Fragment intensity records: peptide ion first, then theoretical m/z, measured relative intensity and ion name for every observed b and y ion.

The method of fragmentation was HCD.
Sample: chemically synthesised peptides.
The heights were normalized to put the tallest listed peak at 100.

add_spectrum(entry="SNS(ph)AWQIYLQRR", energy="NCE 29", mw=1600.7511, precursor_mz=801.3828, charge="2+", peak_mz=[175.119, 459.279, 488.788, 572.363, 581.828, 617.346, 626.197, 700.845, 735.426, 848.510, 867.340, 976.569], abundance=[24, 5, 21, 11, 43, 100, 5, 25, 27, 9, 6, 6], ann=["y1+", "y3+", "y7++", "y4+", "y8++", "y9++", "b5+", "y10++", "y5+", "y6+", "b7+", "y7+"])

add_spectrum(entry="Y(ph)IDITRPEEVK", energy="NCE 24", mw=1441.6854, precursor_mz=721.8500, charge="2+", peak_mz=[147.113, 246.181, 357.121, 375.224, 472.148, 486.280, 543.793, 585.232, 600.335, 601.319, 648.797, 757.420, 842.381, 858.468, 971.552, 1068.476, 1086.579, 1197.519, 1296.587], abundance=[46, 69, 25, 16, 27, 69, 88, 16, 8, 46, 8, 24, 43, 32, 18, 16, 19, 100, 56], ann=["y1+", "y2+", "b2+", "y3+", "b3+", "y8++", "y9++", "b4+", "y10++", "y5+", "b10++", "y6+", "b6+", "y7+", "y8+", "b8+", "y9+", "b9+", "b10+"])

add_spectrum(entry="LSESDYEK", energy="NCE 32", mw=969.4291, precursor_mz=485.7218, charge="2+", peak_mz=[147.113, 201.123, 276.155, 439.219, 554.246, 641.278, 770.320, 857.352], abundance=[41, 25, 11, 16, 5, 29, 41, 100], ann=["y1+", "b2+", "y2+", "y3+", "y4+", "y5+", "y6+", "y7+"])

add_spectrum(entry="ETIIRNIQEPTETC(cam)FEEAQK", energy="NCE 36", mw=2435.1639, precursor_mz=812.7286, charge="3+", peak_mz=[147.113, 231.098, 275.171, 344.182, 346.208, 475.251, 604.294, 613.367, 670.295, 727.410, 751.362, 840.494, 911.393, 968.552, 1012.440, 1097.595, 1141.483, 1242.531, 1339.583, 1468.626], abundance=[31, 37, 23, 9, 48, 37, 38, 18, 10, 33, 40, 49, 41, 67, 49, 100, 30, 20, 35, 6], ann=["y1+", "b2+", "y2+", "b3+", "y3+", "y4+", "y5+", "b5+", "y11++", "b6+", "y6+", "b7+", "y7+", "b8+", "y8+", "b9+", "y9+", "y10+", "y11+", "y12+"])